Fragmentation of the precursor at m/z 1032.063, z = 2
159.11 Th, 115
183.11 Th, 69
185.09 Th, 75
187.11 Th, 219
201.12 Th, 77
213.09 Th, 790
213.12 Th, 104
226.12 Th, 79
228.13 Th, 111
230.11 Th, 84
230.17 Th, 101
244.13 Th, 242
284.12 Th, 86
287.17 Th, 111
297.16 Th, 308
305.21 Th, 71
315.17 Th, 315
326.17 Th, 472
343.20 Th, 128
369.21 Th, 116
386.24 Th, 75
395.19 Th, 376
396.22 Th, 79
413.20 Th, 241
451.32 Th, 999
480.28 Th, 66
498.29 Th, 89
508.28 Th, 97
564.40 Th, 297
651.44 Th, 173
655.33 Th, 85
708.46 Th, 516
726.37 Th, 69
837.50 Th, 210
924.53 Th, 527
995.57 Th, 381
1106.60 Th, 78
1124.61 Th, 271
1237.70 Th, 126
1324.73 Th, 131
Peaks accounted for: y1 +K[+304.2071] (451.32), y2 +I (564.40), y3 +S (651.44), y4 +G (708.46), y5 +E (837.50), y6 +S (924.53), y7 +A (995.57), y8 +E (1124.61), y9 +L (1237.70), y10 +S (1324.73), b2 +VS (187.11), b4 +VG (343.20), y8-18 (1106.60), b5-18 (396.22), a2 (159.11), int LS-18 (183.11), int PD-28 (185.09), int LS (201.12), int PD (213.09), int GAP (226.12), int VGA (228.13), int SVG (244.13), int APD (284.12), int SVGA (315.17), int PDL (326.17), int PDLS (413.20), int PDLSLE (655.33), tag ion (305.21)
Potential peptides:
- VSVGAPDLSLEASEGSIK[+304.2071] 0.95
Calculated mass: 2062.1119 Da
Share of listed intensity explained: 81%
Cleavages seen: 12 of 17
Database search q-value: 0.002
Protein match: Neuroblast differentiation-associated protein AHNAK (AHNAK, Q09666)
Location: 5385-5402

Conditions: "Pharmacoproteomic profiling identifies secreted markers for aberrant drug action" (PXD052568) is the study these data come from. The sample under study is from Homo sapiens. Sample details: strain: HepaRG. The protease used was trypsin.